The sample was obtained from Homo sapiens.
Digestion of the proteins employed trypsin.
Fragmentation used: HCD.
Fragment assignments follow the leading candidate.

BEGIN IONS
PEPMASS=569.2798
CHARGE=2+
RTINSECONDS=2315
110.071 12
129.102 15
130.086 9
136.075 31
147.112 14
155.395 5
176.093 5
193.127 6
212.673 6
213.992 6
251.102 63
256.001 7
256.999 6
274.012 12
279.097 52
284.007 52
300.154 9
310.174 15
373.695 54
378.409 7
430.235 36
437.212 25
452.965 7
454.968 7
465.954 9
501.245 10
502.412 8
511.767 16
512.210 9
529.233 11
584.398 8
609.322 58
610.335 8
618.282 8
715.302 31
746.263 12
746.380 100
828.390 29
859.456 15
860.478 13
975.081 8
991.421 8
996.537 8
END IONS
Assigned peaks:
746.380	y6
251.102	a2
609.322	y5
373.695	y6^2
279.097	b2
430.235	y7^2
136.075	imm(Y)
715.302	b6
828.390	b7
437.212	int(IHGE)
511.767	y8^2
859.456	y7
310.174	y2
129.102	y1-H2O
147.112	y1
110.071	imm(H)
529.233	b4
501.245	a4
300.154	int(GEL)
130.086	y1-NH3
512.210	b4-NH3
Shortlist:
1. N(+0.98)YIHGELYK, probability 0.99
Modifications: deamidation on N1; Chemical formula: C53H76N12O16; Theoretical neutral mass: 1136.5502 Da; Precursor error: -4.5 ppm; Backbone bonds with an ion: 7 of 8; Protein match: Cell surface A33 antigen (GPA33, Q99795); Taxon: Homo sapiens; Order not fixed by the main ion series: G5-E6